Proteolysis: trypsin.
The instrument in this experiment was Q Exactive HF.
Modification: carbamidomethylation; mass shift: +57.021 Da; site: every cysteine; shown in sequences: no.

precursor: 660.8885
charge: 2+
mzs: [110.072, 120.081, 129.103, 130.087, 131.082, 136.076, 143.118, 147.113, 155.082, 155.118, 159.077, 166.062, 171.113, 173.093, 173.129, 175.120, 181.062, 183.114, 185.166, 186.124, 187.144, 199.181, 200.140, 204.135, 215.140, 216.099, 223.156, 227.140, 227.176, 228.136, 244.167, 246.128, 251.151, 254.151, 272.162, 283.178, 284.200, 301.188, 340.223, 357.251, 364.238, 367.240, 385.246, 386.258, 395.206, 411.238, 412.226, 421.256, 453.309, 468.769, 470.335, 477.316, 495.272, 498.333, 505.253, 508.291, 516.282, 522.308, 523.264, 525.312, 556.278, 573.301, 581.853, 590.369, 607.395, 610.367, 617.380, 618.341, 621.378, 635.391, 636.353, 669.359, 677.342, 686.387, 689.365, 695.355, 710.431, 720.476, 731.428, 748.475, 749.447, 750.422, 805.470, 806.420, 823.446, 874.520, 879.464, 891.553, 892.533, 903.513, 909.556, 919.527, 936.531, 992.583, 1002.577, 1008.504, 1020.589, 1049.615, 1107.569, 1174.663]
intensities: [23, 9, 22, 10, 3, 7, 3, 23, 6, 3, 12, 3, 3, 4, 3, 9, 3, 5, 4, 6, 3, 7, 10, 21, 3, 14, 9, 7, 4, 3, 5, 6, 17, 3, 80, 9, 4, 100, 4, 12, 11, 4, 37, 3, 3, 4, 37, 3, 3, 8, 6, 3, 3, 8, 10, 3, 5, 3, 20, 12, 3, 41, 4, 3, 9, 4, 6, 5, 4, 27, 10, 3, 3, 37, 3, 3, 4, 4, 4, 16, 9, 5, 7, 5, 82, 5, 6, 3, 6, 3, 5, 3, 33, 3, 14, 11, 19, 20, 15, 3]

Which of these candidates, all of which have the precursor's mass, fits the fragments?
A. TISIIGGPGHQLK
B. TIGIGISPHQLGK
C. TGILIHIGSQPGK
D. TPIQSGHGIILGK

Answer: C

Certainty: near certain, 99%
Fragment assignments:
- y3, 301.19
- y8, 823.45
- b3, 272.16
- y6, 573.30
- y8^2, 412.23
- y7, 686.39
- b4, 385.25
- y9, 936.53
- b6, 635.39
- y1, 147.11
- H immonium, 110.07
- y1-18, 129.10
- y2, 204.14
- y10, 1049.62
- b10, 1020.59
- int(IH), 251.15
- b7, 748.48
- int(SQ), 216.10
- b10-18, 1002.58
- y10^2, 525.31
- a4, 357.25
- b2, 159.08
- int(LIH), 364.24
- y1-17, 130.09
- a6, 607.40
- y3-18, 283.18
- int(IH-28), 223.16
- b5, 498.33
- y9^2, 468.77
- int(IL-28), 199.18
- b9, 892.53
- y2-18, 186.12
- int(PG), 155.08
- a5, 470.34
- b6-18, 617.38
- y8-17, 806.42
- y5, 516.28
- a3, 244.17
- b9-18, 874.52
- y11^2, 581.85
- b4-18, 367.24
- y4-18, 411.24
- int(IL), 227.18
- int(GIL), 284.20
- a7, 720.48
- y12^2, 610.37
- int(GI), 171.11
- y6-17, 556.28
- b12, 1174.66
- b3-18, 254.15
- int(GI-28), 143.12
- a2, 131.08
- int(HIGS), 395.21
- y7-17, 669.36
- int(IHIG), 421.26